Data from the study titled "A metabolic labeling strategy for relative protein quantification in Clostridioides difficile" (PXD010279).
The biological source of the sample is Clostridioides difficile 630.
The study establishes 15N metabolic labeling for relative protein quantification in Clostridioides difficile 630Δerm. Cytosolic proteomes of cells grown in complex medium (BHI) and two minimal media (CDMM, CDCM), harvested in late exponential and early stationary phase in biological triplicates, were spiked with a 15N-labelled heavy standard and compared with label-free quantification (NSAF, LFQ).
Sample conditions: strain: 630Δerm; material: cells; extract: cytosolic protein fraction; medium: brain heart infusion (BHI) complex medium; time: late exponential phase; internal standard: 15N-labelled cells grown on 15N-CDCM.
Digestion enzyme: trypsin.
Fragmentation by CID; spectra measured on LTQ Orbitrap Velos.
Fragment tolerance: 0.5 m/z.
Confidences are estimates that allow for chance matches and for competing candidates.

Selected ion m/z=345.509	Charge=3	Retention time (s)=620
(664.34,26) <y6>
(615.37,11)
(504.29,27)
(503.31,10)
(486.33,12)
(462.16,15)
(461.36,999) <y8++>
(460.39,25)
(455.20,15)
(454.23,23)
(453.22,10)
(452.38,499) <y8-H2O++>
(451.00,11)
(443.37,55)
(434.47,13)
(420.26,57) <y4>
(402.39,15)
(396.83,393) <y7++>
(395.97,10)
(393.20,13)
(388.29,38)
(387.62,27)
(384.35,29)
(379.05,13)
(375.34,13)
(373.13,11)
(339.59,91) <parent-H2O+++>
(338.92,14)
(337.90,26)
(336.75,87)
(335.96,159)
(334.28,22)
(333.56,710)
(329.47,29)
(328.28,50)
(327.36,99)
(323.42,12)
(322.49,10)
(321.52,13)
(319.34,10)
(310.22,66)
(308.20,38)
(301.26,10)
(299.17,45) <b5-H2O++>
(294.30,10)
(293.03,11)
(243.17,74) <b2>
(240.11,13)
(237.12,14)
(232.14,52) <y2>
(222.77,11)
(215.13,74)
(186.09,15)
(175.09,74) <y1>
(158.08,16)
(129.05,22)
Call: IEKDESTGR
Posterior probability: 99%
Mods: none | Formula: C41H71N13O18 | Explained intensity: 54% | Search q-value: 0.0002 | Protein: tRNA-specific 2-thiouridylase MnmA (mnmA, Q18BE2) | Location: 133-141 | Species: Clostridioides difficile | Measured neutral mass: 1033.505 Da | Order not shown by the fragments: D4-E5, S6-T7